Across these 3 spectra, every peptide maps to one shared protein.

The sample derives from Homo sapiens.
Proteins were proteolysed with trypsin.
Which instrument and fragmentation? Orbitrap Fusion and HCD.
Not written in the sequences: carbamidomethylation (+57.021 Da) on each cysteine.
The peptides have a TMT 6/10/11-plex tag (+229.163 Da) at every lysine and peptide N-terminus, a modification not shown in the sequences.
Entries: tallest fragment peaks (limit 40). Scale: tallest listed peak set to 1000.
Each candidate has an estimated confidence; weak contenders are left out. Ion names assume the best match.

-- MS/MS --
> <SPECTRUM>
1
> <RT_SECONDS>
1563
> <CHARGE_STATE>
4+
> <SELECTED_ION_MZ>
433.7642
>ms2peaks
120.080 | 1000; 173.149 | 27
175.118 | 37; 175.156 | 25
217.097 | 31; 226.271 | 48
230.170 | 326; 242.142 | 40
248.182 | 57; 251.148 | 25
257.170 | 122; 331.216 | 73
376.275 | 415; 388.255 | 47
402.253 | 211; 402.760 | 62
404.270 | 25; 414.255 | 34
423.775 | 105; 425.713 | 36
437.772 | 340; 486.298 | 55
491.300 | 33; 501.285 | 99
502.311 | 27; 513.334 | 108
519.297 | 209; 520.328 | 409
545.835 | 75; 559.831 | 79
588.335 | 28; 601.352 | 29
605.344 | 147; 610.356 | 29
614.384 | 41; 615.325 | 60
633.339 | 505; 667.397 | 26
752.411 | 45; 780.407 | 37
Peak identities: 376.275 [y1], 513.334 [y2], 257.170 [y2²⁺], 614.384 [y3], 402.253 [b3²⁺], 437.772 [b4²⁺], 486.298 [b5²⁺], 559.831 [b6²⁺], 610.356 [b7²⁺], 601.352 [b7-H2O²⁺], 120.080 [imm. F], 230.170 [intact tag]
Suggested sequence: KSEAPFTHK
Posterior probability: 0.99
Also possible: none

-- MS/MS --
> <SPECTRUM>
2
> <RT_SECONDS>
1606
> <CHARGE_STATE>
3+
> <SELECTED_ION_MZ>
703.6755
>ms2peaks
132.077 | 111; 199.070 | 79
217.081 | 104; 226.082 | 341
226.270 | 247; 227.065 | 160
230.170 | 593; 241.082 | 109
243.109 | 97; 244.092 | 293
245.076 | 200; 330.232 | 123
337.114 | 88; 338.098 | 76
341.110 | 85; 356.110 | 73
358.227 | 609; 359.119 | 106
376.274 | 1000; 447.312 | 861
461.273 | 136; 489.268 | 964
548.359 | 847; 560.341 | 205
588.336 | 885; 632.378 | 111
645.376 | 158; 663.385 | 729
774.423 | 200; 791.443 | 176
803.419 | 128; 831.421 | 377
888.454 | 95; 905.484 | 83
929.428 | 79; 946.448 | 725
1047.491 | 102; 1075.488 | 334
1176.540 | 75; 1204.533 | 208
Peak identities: 376.274 [y1], 447.312 [y2], 548.359 [y3], 663.385 [y4], 791.443 [y5], 905.484 [y6], 358.227 [b1], 489.268 [b2], 588.336 [b3], 831.421 [b5], 946.448 [b6], 1075.488 [b7], 1204.533 [b8], 645.376 [y4-H2O], 774.423 [y5-NH3], 888.454 [y6-NH3], 929.428 [b6-NH3], 330.232 [a1], 461.273 [a2], 560.341 [a3], 1047.491 [a7], 1176.540 [a8], 199.070 [internal DT-H2O], 217.081 [internal DT], 226.082 [internal NE-H2O], 227.065 [internal ED-H2O], 243.109 [internal NQ], 244.092 [internal NE], 245.076 [internal ED], 341.110 [internal NED-H2O], 359.119 [internal NED], 230.170 [intact tag]
Suggested sequence: QMVNEDEENQDTAK
Posterior probability: 0.99
Also possible: none

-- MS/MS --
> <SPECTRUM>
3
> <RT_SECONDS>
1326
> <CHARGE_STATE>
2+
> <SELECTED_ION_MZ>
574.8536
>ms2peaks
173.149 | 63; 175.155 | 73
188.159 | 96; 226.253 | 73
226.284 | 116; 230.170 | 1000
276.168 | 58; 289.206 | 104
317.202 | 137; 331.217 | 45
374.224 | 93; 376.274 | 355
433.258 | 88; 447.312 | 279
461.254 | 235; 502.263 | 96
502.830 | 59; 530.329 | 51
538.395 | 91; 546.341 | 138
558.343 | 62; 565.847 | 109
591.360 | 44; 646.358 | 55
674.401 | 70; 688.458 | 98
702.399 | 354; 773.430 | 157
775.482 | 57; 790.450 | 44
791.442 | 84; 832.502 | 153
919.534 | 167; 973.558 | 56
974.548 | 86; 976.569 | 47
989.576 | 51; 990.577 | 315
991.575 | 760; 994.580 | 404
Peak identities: 376.274 [y1], 447.312 [y2], 688.458 [y4], 775.482 [y5], 832.502 [y6], 317.202 [b1], 374.224 [b2], 461.254 [b3], 702.399 [b5], 773.430 [b6], 558.343 [y3-NH3], 289.206 [a1], 433.258 [a3], 674.401 [a5], 565.847 [precursor-H2O²⁺], 230.170 [intact tag]
Suggested sequence: SGSIQAK
Posterior probability: 0.98
Also possible: none

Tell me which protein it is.
Nexilin (NEXN, Q0ZGT2).

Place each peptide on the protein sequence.
QMVNEDEENQDTAK (287-300), SGSIQAK (440-446), KSEAPFTHK (502-510).

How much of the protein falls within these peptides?
30 of 675 residues (4%).